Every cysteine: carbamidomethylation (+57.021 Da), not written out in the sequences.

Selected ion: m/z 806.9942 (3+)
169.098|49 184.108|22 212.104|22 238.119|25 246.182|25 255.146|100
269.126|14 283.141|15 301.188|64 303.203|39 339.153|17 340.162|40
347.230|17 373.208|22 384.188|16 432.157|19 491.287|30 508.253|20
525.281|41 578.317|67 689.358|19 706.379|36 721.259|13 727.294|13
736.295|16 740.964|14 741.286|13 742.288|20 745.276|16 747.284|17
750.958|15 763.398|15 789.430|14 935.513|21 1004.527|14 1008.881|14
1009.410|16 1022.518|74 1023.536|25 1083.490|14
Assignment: APNTPASGANGDGSM(+15.99)SQTQSGSTVK with an iron(III) ion in place of three protons (+52.911 Da) (unlocalised) (confidence 40%)
Neutral mass: 2417.961 Da
Identified fragments: b(2) = 169.10, int(PN-CO) = 184.11, int(PN) = 212.10, y(2) = 246.18, a(3) = 255.15, b(3) = 283.14, y(3) = 347.23, b(4) = 384.19, y(5) = 491.29, y(6) = 578.32, y(7)-NH3 = 689.36, y(7) = 706.38, y(14)++ = 741.29, y(21)-H2O++ = 1009.41, y(10) = 1022.52

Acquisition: Taxon: Homo sapiens. Conditions of this sample: time: 3 h; method: label-free. Peptides were produced with trypsin as the protease. Fragmentation by HCD.